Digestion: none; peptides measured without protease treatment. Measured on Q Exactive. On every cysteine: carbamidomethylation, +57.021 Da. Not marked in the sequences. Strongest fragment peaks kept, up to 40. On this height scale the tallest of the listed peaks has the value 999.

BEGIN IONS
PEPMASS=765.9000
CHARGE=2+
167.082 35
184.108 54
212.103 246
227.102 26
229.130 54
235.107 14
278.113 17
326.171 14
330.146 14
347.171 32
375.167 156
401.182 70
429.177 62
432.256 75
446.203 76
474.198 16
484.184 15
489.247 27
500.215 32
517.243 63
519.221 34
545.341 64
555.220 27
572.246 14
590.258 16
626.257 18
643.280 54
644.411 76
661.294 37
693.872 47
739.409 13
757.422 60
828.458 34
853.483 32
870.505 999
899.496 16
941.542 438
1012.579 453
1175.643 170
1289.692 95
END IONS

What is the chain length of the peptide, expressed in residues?
Length: 15 residues.

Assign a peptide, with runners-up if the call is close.
GSPNYAAPEVISGRL [99%]

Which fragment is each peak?
432.26: y4; 545.34: y5; 644.41: y6; 870.51: y8; 941.54: y9; 1012.58: y10; 1175.64: y11; 1289.69: y12; 693.87: y13^2; 519.22: b5; 590.26: b6; 661.29: b7; 853.48: y8-NH3; 572.25: b6-H2O; 643.28: b7-H2O; 184.11: internal-PN-CO; 212.10: internal-PN; 227.10: internal-PE; 235.11: internal-YA; 278.11: internal-NY; 326.17: internal-PEV; 375.17: internal-PNY; 446.20: internal-PNYA; 517.24: internal-PNYAA